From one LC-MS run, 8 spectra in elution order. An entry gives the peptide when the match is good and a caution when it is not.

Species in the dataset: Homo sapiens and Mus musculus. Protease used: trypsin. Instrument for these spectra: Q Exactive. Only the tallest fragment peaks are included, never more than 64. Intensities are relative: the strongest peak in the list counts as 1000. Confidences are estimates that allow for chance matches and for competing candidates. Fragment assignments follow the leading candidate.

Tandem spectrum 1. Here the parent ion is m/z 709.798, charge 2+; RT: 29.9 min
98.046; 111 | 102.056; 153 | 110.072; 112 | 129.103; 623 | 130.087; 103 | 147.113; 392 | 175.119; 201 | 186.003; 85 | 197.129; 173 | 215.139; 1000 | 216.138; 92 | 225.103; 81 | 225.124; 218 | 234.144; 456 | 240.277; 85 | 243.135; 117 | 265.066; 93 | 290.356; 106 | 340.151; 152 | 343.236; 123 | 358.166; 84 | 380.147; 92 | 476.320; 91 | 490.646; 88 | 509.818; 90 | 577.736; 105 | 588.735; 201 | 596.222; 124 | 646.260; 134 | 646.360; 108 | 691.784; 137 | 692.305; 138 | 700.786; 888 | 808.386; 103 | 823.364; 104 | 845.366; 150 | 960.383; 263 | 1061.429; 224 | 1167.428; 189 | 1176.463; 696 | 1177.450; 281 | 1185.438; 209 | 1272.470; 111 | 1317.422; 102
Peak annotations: 147.113 y1; 234.144 y2; 823.364 y8; 960.383 y9; 1061.429 y10; 1176.463 y11; 588.735 y11(2+); 243.135 b2; 358.166 b3; 596.222 b5; 1185.438 b11; 1272.470 b12; 129.103 y1-H2O; 130.087 y1-NH3; 216.138 y2-H2O; 225.124 b2-H2O; 340.151 b3-H2O; 1167.428 b11-H2O; 102.056 a1; 215.139 a2; 700.786 prec-H2O(2+)
Best hit: EIDTDSTSQGESK, carrying a sodium ion in place of a proton (+21.982 Da) at an undetermined site, probability 0.90
From protein: E3 SUMO-protein ligase RanBP2 (RANBP2, P49792)
Organism: Homo sapiens
Neutral mass: 1417.581 Da

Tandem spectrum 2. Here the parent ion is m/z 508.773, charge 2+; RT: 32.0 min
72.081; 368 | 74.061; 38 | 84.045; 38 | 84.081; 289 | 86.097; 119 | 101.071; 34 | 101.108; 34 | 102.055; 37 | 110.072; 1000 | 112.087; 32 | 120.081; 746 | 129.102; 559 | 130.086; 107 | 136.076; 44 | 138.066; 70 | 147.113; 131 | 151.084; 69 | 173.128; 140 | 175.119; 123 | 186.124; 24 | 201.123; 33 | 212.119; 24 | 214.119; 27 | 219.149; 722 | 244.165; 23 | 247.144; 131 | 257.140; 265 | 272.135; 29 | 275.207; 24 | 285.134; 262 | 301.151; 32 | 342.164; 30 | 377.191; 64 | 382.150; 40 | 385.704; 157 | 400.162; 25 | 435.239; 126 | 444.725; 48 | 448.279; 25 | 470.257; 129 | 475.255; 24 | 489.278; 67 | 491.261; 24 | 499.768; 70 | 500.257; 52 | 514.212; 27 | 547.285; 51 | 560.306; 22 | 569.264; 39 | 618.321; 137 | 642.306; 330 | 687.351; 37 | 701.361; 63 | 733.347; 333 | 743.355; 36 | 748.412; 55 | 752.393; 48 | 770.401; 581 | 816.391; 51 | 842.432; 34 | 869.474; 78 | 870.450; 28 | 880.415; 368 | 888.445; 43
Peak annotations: 147.113 y1; 448.279 y4; 642.306 y6; 770.401 y7; 385.704 y7(2+); 869.474 y8; 435.239 y8(2+); 247.144 b2; 569.264 b5; 285.134 b5(2+); 129.102 y1-H2O; 130.086 y1-NH3; 752.393 y7-H2O; 377.191 y7-NH3(2+); 219.149 a2; 499.768 prec-H2O(2+); 500.257 prec-NH3(2+); 173.128 internal IS-CO; 186.124 internal KG; 201.123 internal IS; 72.081 V immonium; 74.061 T immonium; 84.081 K-NH3 immonium; 86.097 L/I immonium; 101.108 K immonium; 120.081 F immonium
Best hit: FVKGDISTK + a sodium ion in place of a proton (+21.982 Da) (site open), probability 0.90
Neutral mass: 1015.531 Da

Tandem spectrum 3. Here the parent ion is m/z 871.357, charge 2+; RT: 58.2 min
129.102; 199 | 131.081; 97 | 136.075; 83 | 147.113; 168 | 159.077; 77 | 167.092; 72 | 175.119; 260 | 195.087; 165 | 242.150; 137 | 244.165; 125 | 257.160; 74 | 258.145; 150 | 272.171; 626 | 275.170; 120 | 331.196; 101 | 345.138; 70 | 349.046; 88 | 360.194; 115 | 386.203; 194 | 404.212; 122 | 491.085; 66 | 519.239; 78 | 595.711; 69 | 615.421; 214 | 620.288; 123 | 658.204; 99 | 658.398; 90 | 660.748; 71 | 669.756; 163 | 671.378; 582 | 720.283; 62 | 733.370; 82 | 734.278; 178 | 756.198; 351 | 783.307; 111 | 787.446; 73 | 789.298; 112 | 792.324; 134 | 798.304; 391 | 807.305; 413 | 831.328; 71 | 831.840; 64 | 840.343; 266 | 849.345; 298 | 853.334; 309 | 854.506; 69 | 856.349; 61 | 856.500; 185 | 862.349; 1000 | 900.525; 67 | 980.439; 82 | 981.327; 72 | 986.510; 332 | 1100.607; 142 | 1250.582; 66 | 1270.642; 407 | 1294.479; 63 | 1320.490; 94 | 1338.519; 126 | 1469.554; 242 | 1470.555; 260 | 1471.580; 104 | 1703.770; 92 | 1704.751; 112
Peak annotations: 147.113 y1; 275.170 y2; 404.212 y3; 519.239 y4; 620.288 y5; 733.370 y6; 986.510 y9; 792.324 y14(2+); 159.077 b2; 345.138 b4; 756.198 b7; 129.102 y1-H2O; 257.160 y2-H2O; 258.145 y2-NH3; 386.203 y3-H2O; 783.307 y14-H2O(2+); 1320.490 b13-H2O; 131.081 a2; 862.349 prec-H2O(2+)
Best hit: SAGEEEDGPVLTDEQK with a calcium ion in place of two protons (+37.947 Da) (unlocalised), probability 0.90
From protein: ADP-ribosylation factor-like protein 6-interacting protein 4 (ARL6IP4, Q66PJ3)
Organism: Homo sapiens
Neutral mass: 1740.699 Da

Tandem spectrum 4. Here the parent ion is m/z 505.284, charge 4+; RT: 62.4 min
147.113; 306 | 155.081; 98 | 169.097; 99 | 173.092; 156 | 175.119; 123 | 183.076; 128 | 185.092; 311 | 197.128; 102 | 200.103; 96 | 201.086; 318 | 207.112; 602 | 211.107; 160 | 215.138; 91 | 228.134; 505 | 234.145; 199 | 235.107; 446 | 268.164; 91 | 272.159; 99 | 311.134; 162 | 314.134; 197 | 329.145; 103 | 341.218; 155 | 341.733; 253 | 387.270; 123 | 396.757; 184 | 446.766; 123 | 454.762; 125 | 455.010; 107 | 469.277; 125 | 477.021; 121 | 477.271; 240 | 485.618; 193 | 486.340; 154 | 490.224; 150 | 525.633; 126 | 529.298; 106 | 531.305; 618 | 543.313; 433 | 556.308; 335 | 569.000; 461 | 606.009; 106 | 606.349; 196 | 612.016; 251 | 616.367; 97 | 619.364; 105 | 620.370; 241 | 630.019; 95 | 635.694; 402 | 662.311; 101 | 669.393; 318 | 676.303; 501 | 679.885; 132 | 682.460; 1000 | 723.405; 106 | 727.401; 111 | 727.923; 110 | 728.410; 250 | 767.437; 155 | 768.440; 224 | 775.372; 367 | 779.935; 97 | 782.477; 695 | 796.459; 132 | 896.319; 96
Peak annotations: none made
Best hit: none found
Neutral mass: 2017.107 Da

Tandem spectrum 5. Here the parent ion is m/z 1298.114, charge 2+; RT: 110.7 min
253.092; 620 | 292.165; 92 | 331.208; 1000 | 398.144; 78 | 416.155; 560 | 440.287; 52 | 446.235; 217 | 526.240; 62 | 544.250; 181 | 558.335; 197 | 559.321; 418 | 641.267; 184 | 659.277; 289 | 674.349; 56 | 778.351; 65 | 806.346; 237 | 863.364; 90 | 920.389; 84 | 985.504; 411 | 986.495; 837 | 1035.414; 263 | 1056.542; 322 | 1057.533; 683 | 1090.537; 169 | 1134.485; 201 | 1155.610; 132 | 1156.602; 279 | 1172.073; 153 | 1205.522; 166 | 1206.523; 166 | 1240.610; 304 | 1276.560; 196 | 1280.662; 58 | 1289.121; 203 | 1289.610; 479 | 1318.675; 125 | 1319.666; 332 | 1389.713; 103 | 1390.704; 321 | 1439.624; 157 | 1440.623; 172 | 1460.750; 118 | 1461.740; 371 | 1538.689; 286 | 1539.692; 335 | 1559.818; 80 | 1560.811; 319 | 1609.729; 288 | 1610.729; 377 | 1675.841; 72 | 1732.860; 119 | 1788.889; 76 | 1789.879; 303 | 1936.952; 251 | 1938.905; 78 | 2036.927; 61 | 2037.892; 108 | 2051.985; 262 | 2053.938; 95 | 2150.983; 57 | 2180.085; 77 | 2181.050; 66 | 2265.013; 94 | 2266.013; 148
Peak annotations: 331.208 y3; 446.235 y4; 559.321 y5; 674.349 y6; 986.495 y9; 1057.533 y10; 1156.602 y11; 1319.666 y12; 1390.704 y13; 1461.740 y14; 1560.811 y15; 1675.841 y16; 1732.860 y17; 1789.879 y18; 1936.952 y19; 2051.985 y20; 2180.085 y21; 1090.537 y21(2+); 1172.073 y22(2+); 1240.610 y23(2+); 253.092 b2; 416.155 b3; 544.250 b4; 659.277 b5; 806.346 b6; 863.364 b7; 920.389 b8; 1035.414 b9; 1134.485 b10; 1205.522 b11; 1276.560 b12; 1439.624 b13; 1538.689 b14; 1609.729 b15; 2036.927 b19; 2265.013 b21; 398.144 b3-H2O; 526.240 b4-H2O; 641.267 b5-H2O; 778.351 a6; 1289.121 prec-H2O(2+); 1289.610 prec-NH3(2+); 292.165 internal YK; 1206.523 b11 13C; 1440.623 b13 13C; 1539.692 b14 13C; 1610.729 b15 13C; 2266.013 b21 13C
Best hit: DHYKDFGGDVAAYVAPTNDLN[+0.9840]GVR, probability 0.99
Neutral mass: 2594.213 Da

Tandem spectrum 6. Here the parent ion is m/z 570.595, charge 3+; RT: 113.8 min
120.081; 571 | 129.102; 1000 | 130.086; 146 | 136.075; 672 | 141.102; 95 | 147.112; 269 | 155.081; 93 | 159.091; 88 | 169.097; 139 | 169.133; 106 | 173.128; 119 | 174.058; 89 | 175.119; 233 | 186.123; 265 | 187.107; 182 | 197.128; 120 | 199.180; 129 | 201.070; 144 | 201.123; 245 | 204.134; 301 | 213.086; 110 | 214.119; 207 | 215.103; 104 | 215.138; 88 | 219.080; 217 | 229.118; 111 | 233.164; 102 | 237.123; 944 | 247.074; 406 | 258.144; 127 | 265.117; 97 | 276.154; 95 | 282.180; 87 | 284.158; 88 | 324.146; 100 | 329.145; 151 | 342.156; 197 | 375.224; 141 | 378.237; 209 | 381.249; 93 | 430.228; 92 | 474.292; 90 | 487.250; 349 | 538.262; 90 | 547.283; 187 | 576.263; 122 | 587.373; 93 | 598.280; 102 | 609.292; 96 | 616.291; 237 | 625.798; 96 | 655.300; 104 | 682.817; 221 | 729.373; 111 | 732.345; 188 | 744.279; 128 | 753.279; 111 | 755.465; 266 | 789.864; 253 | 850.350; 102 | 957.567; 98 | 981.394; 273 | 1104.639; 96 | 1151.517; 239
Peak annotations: 147.112 y1; 204.134 y2; 430.228 y4; 487.250 y5; 616.291 y6; 729.373 y7; 1151.517 y11; 576.263 y11(2+); 625.798 y12(2+); 682.817 y13(2+); 732.345 y14(2+); 789.864 y15(2+); 247.074 b2; 981.394 b9; 129.102 y1-H2O; 130.086 y1-NH3; 186.123 y2-H2O; 187.107 y2-NH3; 598.280 y6-H2O; 219.080 a2; 329.145 internal DVN
Best hit: MDVNVGDIDIEGPEGK with a sodium ion in place of a proton (+21.982 Da) (unlocalised), probability 0.90
From protein: Neuroblast differentiation-associated protein AHNAK (AHNAK, Q09666)
Organism: Homo sapiens
Neutral mass: 1708.763 Da

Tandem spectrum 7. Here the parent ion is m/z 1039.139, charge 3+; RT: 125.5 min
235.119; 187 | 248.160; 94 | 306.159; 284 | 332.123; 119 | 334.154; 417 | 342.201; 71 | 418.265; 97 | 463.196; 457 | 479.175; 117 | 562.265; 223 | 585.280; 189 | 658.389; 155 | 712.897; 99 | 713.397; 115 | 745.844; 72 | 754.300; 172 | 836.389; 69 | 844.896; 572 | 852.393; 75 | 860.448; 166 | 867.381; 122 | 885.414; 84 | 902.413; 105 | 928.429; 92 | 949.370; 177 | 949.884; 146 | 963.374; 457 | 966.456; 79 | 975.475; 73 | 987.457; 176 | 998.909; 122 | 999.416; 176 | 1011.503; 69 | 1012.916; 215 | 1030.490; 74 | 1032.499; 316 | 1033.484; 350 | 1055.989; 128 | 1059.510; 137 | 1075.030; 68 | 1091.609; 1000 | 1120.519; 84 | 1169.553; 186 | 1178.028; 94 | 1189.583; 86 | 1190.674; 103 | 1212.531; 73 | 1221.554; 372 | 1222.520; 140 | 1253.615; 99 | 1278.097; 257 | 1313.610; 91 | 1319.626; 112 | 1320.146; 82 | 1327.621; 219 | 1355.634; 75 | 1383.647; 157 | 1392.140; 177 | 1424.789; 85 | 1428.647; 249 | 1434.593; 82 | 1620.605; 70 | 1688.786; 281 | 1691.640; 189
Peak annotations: 248.160 y2; 418.265 y4; 1091.609 y10; 1190.674 y11; 1424.789 y13; 712.897 y13(2+); 1075.030 y20(2+); 1253.615 y23(2+); 1383.647 y25(2+); 479.175 b4; 1620.605 b14; 1691.640 b15; 963.374 b17(2+); 1012.916 b18(2+); 332.123 b3-H2O; 949.370 b8-H2O; 713.397 y13(2+) 13C
Best hit: DSFEMEEVQSTEGEAPHVPATYQLGLTK and a sodium ion in place of a proton (+21.982 Da), position not fixed by the fragments, probability 0.40
Neutral mass: 3114.395 Da

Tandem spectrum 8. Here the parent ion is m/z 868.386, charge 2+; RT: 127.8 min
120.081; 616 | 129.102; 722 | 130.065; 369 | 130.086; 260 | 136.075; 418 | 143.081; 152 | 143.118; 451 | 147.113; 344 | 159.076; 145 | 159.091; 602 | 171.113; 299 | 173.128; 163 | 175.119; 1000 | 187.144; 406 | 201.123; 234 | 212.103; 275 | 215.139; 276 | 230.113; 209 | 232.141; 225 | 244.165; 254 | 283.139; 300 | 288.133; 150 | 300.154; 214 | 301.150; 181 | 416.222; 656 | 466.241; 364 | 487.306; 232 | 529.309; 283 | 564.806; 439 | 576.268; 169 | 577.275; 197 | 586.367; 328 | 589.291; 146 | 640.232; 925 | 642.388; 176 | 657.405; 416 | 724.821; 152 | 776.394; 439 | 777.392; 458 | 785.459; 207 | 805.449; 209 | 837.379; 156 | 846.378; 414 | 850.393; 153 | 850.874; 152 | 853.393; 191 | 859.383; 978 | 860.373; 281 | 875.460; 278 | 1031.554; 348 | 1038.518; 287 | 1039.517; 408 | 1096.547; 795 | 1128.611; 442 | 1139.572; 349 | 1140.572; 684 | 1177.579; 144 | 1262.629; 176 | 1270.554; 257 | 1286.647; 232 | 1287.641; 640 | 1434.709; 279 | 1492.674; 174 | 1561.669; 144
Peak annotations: none made
Best hit: none found
Neutral mass: 1734.757 Da